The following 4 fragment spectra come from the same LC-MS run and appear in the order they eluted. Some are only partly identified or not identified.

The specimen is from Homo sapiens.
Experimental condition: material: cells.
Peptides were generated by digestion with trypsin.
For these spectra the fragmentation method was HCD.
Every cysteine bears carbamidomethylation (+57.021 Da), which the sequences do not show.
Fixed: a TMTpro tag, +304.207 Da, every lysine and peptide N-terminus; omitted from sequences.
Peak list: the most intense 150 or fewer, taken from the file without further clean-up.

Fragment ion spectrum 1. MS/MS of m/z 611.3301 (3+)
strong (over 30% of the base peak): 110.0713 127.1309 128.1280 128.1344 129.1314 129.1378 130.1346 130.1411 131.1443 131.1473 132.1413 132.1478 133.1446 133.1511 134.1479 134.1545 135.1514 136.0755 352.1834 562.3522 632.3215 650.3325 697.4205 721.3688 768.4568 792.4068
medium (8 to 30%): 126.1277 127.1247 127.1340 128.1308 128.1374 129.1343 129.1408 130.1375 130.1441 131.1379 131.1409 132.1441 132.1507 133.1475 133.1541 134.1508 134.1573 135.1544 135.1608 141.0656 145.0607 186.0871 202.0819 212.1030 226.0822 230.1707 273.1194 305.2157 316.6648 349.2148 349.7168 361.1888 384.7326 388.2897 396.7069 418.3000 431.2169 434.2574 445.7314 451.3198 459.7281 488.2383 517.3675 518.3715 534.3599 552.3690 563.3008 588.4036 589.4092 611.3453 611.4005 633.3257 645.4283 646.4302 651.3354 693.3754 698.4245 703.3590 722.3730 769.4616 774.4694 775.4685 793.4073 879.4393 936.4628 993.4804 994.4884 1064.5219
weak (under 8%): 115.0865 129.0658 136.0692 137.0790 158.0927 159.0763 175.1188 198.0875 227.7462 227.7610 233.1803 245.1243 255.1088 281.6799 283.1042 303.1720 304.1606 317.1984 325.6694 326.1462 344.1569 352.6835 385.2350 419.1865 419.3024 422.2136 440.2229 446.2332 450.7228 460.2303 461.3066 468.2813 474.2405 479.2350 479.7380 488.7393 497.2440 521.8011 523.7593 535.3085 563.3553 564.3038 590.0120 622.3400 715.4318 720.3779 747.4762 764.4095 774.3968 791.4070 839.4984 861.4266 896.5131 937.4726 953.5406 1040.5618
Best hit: unidentified
Observed mass: 1830.968 Da

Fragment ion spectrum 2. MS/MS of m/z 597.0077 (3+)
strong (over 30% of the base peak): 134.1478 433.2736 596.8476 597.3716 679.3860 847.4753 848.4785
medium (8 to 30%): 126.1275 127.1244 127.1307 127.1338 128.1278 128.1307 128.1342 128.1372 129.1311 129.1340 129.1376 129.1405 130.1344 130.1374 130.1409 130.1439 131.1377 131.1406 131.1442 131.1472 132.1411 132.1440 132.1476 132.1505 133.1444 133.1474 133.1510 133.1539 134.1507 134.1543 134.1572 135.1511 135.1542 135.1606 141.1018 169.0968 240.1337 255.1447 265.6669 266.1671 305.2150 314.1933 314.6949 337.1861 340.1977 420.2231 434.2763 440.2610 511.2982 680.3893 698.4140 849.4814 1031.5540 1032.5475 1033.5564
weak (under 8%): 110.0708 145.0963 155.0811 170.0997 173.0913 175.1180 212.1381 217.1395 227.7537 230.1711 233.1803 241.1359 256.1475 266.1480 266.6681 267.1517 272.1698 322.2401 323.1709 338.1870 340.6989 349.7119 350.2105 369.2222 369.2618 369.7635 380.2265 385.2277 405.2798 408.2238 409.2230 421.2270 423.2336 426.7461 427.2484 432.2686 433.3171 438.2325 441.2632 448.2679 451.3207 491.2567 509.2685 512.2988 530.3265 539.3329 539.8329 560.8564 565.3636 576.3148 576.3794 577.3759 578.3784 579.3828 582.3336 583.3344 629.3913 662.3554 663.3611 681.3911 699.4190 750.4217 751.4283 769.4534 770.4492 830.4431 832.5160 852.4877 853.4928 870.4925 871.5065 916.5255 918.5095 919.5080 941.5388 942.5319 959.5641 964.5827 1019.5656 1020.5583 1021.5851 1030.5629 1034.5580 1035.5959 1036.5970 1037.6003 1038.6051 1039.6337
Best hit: QPPAATAPAPAAPAPR selected as M+1
ID confidence: confident, 99%
Chemical formula: C74[13C]7H131N21[15N]2O22; Taxon: Homo sapiens; Observed mass: 1788.001 Da (M+1 peak); Order not fixed by the main ion series: P3-A4, P13-A14
Fragment assignments:
- y1, 175.1180
- y2, 272.1698
- y4, 440.2610
- y5, 511.2982
- y6, 582.3336
- y7, 679.3860
- y7²⁺, 340.1977
- y8, 750.4217
- y9, 847.4753
- y10, 918.5095
- y11, 1019.5656
- b1, 433.2736
- b2, 530.3265
- b4, 698.4140
- b5, 769.4534
- b6, 870.4925
- b7, 941.5388
- y2-NH3, 255.1447
- y4-NH3, 423.2336
- y7-NH3, 662.3554
- y9-NH3, 830.4431
- b6-H2O, 852.4877
- b8-H2O, 1020.5583
- a1, 405.2798
- int PA-CO, 141.1018
- int AT-CO, 145.0963
- int AT-H2O, 155.0811
- int PA, 169.0968
- int AT, 173.0913
- int PAA, 240.1337
- int PPA, 266.1480
- int PPAA, 337.1861
- int PAPAA, 408.2238
- int PPAAT, 438.2325
- int PPAATA, 509.2685
- intact tag, 305.2150
- reporter, 126.1275
- reporter, 127.1244
- reporter, 127.1307
- reporter, 127.1338
- reporter, 128.1278
- reporter, 128.1307
- reporter, 128.1342
- reporter, 128.1372
- reporter, 129.1311
- reporter, 129.1340
- reporter, 129.1376
- reporter, 129.1405
- reporter, 130.1344
- reporter, 130.1374
- reporter, 130.1409
- reporter, 130.1439
- reporter, 131.1377
- reporter, 131.1406
- reporter, 131.1442
- reporter, 131.1472
- reporter, 132.1411
- reporter, 132.1440
- reporter, 132.1476
- reporter, 132.1505
- reporter, 133.1444
- reporter, 133.1474
- reporter, 133.1510
- reporter, 133.1539
- reporter, 134.1478
- reporter, 134.1507
- reporter, 134.1543
- reporter, 134.1572
- reporter, 135.1511
- reporter, 135.1542
- reporter, 135.1606
- int PA M+1, 170.0997
- int PAA M+1, 241.1359
- y2-NH3 M+1, 256.1475
- int PPA M+1, 267.1517
- int PPAA M+1, 338.1870
- y7²⁺ M+1, 340.6989
- int PAPAA M+1, 409.2230
- b1 M+1, 434.2763
- y4 M+1, 441.2632
- y5 M+1, 512.2988
- y6 M+1, 583.3344
- y7-NH3 M+1, 663.3611
- y7 M+1, 680.3893
- y7 M+2, 681.3911
- b4 M+1, 699.4190
- y8 M+1, 751.4283
- y9 M+1, 848.4785
- y9 M+2, 849.4814
- b6-H2O M+1, 853.4928
- y10 M+1, 919.5080

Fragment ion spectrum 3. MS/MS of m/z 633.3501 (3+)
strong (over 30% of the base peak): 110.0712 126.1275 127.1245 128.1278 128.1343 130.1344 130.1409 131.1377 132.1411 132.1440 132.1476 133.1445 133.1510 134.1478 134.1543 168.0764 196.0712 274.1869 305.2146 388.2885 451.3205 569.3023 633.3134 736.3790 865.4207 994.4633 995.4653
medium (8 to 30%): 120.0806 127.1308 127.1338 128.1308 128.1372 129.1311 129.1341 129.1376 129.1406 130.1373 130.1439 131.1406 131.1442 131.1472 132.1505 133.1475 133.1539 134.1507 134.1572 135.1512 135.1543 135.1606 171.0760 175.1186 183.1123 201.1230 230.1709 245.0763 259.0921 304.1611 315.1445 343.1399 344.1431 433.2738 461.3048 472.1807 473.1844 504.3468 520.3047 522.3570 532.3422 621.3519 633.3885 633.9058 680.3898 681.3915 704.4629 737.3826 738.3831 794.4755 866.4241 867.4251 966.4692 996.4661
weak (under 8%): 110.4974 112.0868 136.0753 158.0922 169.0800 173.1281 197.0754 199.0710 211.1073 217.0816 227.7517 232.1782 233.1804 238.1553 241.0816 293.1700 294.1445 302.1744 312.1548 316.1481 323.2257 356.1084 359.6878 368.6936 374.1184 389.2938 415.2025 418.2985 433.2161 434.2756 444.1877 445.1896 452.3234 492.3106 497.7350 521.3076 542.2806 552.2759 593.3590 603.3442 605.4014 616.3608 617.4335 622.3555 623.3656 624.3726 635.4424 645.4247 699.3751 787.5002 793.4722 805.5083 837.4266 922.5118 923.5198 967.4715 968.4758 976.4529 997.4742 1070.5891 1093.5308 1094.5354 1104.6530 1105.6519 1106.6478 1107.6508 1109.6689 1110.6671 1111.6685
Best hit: QSTDEEVTS[Dehydrated]LAK
ID confidence: likely, 70%
Close rivals: QSTDEEVT[Dehydrated]SLAK - unlikely, 15%
Taxon: Homo sapiens; Observed mass: 1897.028 Da
Fragment assignments (top candidate):
- y1, 451.3205
- y2, 522.3570
- y3, 635.4424
- y4, 704.4629
- y5, 805.5083
- b1, 433.2738
- b2, 520.3047
- b3, 621.3519
- b4, 736.3790
- b5, 865.4207
- b6, 994.4633
- b7, 1093.5308
- y2-H2O, 504.3468
- y3-H2O, 617.4335
- y5-H2O, 787.5002
- b3-H2O, 603.3442
- b6-H2O, 976.4529
- a2, 492.3106
- a3, 593.3590
- a5, 837.4266
- a6, 966.4692
- int DEE-H2O, 356.1084
- int DEE, 374.1184
- int DEEV, 473.1844
- intact tag, 305.2146
- reporter, 126.1275
- reporter, 127.1245
- reporter, 127.1308
- reporter, 127.1338
- reporter, 128.1278
- reporter, 128.1308
- reporter, 128.1343
- reporter, 128.1372
- reporter, 129.1311
- reporter, 129.1341
- reporter, 129.1376
- reporter, 129.1406
- reporter, 130.1344
- reporter, 130.1373
- reporter, 130.1409
- reporter, 130.1439
- reporter, 131.1377
- reporter, 131.1406
- reporter, 131.1442
- reporter, 131.1472
- reporter, 132.1411
- reporter, 132.1440
- reporter, 132.1476
- reporter, 132.1505
- reporter, 133.1445
- reporter, 133.1475
- reporter, 133.1510
- reporter, 133.1539
- reporter, 134.1478
- reporter, 134.1507
- reporter, 134.1543
- reporter, 134.1572
- reporter, 135.1512
- reporter, 135.1543
- reporter, 135.1606
- b1 M+1, 434.2756
- y1 M+1, 452.3234
- b2 M+1, 521.3076
- b3 M+1, 622.3555
- b4 M+1, 737.3826
- b4 M+2, 738.3831
- b5 M+1, 866.4241
- b5 M+2, 867.4251
- a6 M+1, 967.4715
- a6 M+2, 968.4758
- b6 M+1, 995.4653
- b6 M+2, 996.4661
- b6 M+3, 997.4742
- b7 M+1, 1094.5354

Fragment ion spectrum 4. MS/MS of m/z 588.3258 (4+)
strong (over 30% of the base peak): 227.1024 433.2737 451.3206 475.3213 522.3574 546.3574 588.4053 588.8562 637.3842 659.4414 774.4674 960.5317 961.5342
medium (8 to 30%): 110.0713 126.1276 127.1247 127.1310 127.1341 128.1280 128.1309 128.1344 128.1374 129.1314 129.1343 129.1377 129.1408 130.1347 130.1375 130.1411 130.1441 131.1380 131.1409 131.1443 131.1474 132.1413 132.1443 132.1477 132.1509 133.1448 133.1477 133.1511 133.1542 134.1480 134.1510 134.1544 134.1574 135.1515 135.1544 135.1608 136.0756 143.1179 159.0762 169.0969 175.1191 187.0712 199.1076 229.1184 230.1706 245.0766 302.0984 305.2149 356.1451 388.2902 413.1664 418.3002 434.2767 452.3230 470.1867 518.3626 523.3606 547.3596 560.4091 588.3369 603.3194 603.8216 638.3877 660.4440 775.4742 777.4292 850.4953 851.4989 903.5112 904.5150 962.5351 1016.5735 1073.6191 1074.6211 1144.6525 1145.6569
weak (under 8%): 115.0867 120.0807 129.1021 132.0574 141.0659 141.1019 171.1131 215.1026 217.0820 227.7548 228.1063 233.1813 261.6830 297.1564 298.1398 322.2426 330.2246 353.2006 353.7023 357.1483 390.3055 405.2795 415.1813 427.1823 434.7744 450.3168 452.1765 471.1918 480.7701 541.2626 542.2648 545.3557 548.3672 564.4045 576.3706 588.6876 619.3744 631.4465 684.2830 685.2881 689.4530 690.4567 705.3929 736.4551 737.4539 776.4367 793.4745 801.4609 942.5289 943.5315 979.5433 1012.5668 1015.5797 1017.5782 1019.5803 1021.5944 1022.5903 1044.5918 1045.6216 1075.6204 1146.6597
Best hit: QLIDEGIAPEEGGVDAK selected as M+1
ID confidence: confident, 99%
Chemical formula: C90[13C]14H171N21[15N]4O35; Taxon: Homo sapiens; Observed mass: 2349.274 Da (M+1 peak); Order not fixed by the main ion series: P9-E10
Fragment assignments:
- y1, 451.3206
- y2, 522.3574
- y2²⁺, 261.6830
- y3, 637.3842
- y4, 736.4551
- y5, 793.4745
- y6, 850.4953
- y7, 979.5433
- y9²⁺, 603.3194
- b1, 433.2737
- b2, 546.3574
- b3, 659.4414
- b4, 774.4674
- b5, 903.5112
- b6, 960.5317
- b7, 1073.6191
- b8, 1144.6525
- y3-H2O, 619.3744
- b6-H2O, 942.5289
- a1, 405.2795
- a2, 518.3626
- a3, 631.4465
- a7, 1045.6216
- int AP-CO, 141.1019
- int GI-CO, 143.1179
- int EG-CO, 159.0762
- int AP, 169.0969
- int GI, 171.1131
- int EG, 187.0712
- int PE-CO, 199.1076
- int VD, 215.1026
- int DE-CO, 217.0820
- int PE, 227.1024
- int ID, 229.1184
- int DE, 245.0766
- int APE, 298.1398
- int DEG, 302.0984
- int PEE, 356.1451
- int PEEG, 413.1664
- int IDEG, 415.1813
- int APEE, 427.1823
- int PEEGG, 470.1867
- intact tag, 305.2149
- reporter, 126.1276
- reporter, 127.1247
- reporter, 127.1310
- reporter, 127.1341
- reporter, 128.1280
- reporter, 128.1309
- reporter, 128.1344
- reporter, 128.1374
- reporter, 129.1314
- reporter, 129.1343
- reporter, 129.1377
- reporter, 129.1408
- reporter, 130.1347
- reporter, 130.1375
- reporter, 130.1411
- reporter, 130.1441
- reporter, 131.1380
- reporter, 131.1409
- reporter, 131.1443
- reporter, 131.1474
- reporter, 132.1413
- reporter, 132.1443
- reporter, 132.1477
- reporter, 132.1509
- reporter, 133.1448
- reporter, 133.1477
- reporter, 133.1511
- reporter, 133.1542
- reporter, 134.1480
- reporter, 134.1510
- reporter, 134.1544
- reporter, 134.1574
- reporter, 135.1515
- reporter, 135.1544
- reporter, 135.1608
- int PE M+1, 228.1063
- int PEE M+1, 357.1483
- b1 M+1, 434.2767
- y1 M+1, 452.3230
- int PEEGG M+1, 471.1918
- y2 M+1, 523.3606
- b2 M+1, 547.3596
- b2 M+2, 548.3672
- y9²⁺ M+1, 603.8216
- y3 M+1, 638.3877
- b3 M+1, 660.4440
- y4 M+1, 737.4539
- b4 M+1, 775.4742
- y6 M+1, 851.4989
- b5 M+1, 904.5150
- b6-H2O M+1, 943.5315
- b6 M+1, 961.5342
- b6 M+2, 962.5351
- b7 M+1, 1074.6211
- b7 M+2, 1075.6204
- b8 M+1, 1145.6569
- b8 M+2, 1146.6597